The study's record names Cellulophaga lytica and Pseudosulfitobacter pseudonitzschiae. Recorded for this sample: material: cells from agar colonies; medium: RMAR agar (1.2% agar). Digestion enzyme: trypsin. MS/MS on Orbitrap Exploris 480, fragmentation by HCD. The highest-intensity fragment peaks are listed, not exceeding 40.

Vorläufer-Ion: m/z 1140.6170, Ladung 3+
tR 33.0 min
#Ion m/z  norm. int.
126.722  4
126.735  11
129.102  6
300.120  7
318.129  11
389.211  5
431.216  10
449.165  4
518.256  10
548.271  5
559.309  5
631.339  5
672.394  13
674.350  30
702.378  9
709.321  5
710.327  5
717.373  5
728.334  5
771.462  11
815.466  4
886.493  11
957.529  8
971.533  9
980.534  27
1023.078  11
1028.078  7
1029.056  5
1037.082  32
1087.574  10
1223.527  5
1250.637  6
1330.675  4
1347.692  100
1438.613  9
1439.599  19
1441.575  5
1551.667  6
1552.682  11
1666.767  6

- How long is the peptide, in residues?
  Length: 33 residues.

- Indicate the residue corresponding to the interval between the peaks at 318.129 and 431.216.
  The match is leucine or isoleucine (L/I): gap 113.087, residue mass 113.084.

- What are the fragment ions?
  y4 389.211 | y5 518.256 | y6 631.339 | y7 702.378 | y8 815.466 | y11 1087.574 | y12 1250.637 | y13 1347.692 | y13^2 674.350 | b3 318.129 | b4 431.216 | b5 559.309 | b6 672.394 | b7 771.462 | b8 886.493 | b9 957.529 | b19^2 980.534 | b20^2 1037.082 | y1-18 129.102 | y13-17 1330.675 | b3-18 300.120 | b19-18^2 971.533 | b20-18^2 1028.078

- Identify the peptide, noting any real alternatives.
  #1 TSEIKIVDAKTGITLSTSNIPYGSQLAIENGAK (prob. 99%)

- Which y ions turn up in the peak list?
  y4, y5, y6, y7, y8, y11, y12 and y13.